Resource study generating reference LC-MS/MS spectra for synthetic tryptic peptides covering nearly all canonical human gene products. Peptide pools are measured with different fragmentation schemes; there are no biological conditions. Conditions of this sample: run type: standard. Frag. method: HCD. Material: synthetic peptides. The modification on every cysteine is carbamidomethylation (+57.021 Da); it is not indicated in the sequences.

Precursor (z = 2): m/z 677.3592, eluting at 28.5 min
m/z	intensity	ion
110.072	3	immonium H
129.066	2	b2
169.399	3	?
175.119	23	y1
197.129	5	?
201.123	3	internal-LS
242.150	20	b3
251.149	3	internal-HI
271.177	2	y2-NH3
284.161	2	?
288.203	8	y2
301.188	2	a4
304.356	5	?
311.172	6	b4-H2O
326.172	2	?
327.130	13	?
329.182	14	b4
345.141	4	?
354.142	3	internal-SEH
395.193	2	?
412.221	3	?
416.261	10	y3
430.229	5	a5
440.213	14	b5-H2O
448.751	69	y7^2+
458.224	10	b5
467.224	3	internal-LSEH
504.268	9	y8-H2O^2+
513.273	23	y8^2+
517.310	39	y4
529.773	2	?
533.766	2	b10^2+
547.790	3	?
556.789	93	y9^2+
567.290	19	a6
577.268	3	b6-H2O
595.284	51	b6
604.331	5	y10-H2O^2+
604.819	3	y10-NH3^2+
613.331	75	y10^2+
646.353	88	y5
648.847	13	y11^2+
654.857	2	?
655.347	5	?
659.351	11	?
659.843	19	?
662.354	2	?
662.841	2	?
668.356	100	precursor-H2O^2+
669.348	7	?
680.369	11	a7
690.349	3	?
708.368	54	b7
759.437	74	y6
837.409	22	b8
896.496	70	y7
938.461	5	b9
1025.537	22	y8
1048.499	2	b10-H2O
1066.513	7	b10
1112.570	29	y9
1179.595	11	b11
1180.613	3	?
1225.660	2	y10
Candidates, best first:
- GALSEHIETQIR	confident
Calculated monoisotopic mass: 1352.7048 Da; Explained intensity: 91%; Bonds covered: 11 of 11; Order not fixed by the main ion series: none